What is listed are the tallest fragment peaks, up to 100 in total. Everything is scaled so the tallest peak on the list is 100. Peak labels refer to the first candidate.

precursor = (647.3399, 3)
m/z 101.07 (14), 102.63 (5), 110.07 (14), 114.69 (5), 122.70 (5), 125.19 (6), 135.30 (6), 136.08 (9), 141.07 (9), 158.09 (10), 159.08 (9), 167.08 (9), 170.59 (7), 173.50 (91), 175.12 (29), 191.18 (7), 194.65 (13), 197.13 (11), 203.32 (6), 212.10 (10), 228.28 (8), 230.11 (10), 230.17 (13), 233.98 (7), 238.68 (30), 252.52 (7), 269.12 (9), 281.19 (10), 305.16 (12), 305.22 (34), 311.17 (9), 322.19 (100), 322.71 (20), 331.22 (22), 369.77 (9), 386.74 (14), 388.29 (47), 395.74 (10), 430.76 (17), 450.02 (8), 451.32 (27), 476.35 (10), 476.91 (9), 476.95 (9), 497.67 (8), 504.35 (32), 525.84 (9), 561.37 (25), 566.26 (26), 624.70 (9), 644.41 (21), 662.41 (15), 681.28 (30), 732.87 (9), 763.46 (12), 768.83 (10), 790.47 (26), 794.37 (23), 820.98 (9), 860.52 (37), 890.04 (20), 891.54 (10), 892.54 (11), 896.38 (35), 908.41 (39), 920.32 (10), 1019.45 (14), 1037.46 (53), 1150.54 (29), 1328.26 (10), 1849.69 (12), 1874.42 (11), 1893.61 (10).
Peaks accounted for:
175.12,y1 +R
322.19,y2 +F
566.26,y4 +ED
681.28,y5 +D
794.37,y6 +I
908.41,y7 +N
1037.46,y8 +E
1150.54,y9 +I
504.35,b2 +K[TMTpro]A
561.37,b3 +G
281.19,b3++
662.41,b4 +T
790.47,b5 +Q
395.74,b5++
158.09,y1-NH3
305.16,y2-NH3
1019.45,y8-H2O
644.41,b4-H2O
322.71,b4-H2O++
386.74,b5-H2O++
476.35,a2
141.07,internal-GT-H2O
159.08,internal-GT
212.10,internal-TQ-H2O
230.11,internal-TQ
101.07,imm Q
305.22,whole tag
Match: K[TMTpro]AGTQIENIDEDFR (90%) / [TMTpro]-KAGTQIENIDEDFR (5%)
Modified residues: a TMTpro tag on K1 | Monoisotopic mass: 1938.9972 Da | Precursor mass error: +0.4 ppm | Share of listed intensity explained: 49% | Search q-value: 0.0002 | Protein match: Alpha-actinin-4 (Actn4, P57780) | Organism: Mus musculus | Precursor neutral mass: 1938.998 Da | Order not fixed by the main ion series: K1-A2, E11-D12

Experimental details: The sample originates from Mus musculus. Protein cleavage by trypsin. Instrument and fragmentation method: Orbitrap Fusion, HCD.